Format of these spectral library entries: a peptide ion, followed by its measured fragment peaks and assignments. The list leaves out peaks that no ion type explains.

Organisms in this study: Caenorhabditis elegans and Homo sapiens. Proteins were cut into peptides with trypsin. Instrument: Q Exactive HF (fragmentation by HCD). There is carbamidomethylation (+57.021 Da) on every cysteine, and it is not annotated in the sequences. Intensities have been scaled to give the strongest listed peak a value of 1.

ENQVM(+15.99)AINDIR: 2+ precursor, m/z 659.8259
- 101.07   0.38 [imm Q]
- 102.06   0.18 [a1]
- 157.13   0.08 [internal AI-CO]
- 175.12   0.42 [y1]
- 185.13   0.17 [internal AI]
- 216.10   0.06 [a2]
- 226.08   0.38 [b2-H2O]
- 243.11   0.20 [internal NQ]
- 244.09   0.17 [b2]
- 288.20   1.00 [y2]
- 354.14   0.47 [b3-H2O]
- 372.15   0.19 [b3]
- 403.23   0.10 [y3]
- 453.21   0.14 [b4-H2O]
- 517.27   0.22 [y4]
- 529.27   0.07 [y9-H2O^2+]
- 630.36   0.20 [y5]
- 701.40   0.42 [y6]
- 784.43   0.51 [y7-CH4SO]
- 848.43   0.35 [y7]
- 883.51   0.25 [y8-CH4SO]
- 947.50   0.15 [y8]
Confidence in the match: 0.99